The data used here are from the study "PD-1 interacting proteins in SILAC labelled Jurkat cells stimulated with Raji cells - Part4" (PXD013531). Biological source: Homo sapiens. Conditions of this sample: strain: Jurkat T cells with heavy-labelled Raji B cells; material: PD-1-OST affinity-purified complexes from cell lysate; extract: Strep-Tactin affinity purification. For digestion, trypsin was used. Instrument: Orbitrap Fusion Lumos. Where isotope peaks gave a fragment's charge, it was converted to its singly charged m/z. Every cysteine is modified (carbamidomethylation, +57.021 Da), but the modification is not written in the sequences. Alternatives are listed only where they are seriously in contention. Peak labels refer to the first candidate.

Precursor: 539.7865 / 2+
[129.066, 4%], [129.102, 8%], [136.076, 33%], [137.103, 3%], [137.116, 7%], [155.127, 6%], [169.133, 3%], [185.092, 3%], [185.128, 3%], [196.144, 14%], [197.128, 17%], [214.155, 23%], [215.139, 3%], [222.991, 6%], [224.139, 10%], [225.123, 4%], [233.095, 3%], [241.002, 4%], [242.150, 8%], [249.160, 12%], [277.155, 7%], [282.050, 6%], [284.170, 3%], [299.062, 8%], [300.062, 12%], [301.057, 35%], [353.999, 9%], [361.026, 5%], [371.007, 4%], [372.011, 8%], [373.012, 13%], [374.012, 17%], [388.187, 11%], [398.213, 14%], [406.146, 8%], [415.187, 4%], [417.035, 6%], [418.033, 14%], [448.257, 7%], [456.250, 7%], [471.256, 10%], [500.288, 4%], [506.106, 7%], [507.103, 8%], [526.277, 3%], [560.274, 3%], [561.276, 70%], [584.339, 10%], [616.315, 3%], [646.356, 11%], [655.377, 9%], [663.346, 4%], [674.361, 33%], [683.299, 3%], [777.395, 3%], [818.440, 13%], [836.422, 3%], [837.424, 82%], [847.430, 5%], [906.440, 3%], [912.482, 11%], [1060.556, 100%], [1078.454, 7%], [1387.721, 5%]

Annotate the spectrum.
m/z 136.076: imm(Y)
m/z 137.116: y1-H2O
m/z 155.127: y1
m/z 214.155: a2
m/z 224.139: b2-H2O
m/z 225.123: b2-NH3
m/z 242.150: b2
m/z 284.170: y2
m/z 388.187: b3-NH3
m/z 398.213: y3
m/z 500.288: b4-H2O
m/z 561.276: y4
m/z 663.346: b5-H2O
m/z 674.361: y5
m/z 777.395: b6-H2O
m/z 837.424: y6
m/z 906.440: b7-H2O

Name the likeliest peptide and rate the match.
QIYIYNEK(+8.01)
Confidence in the match: 99%

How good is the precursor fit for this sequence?
Calc. m/z 539.7866, error -0.2 ppm.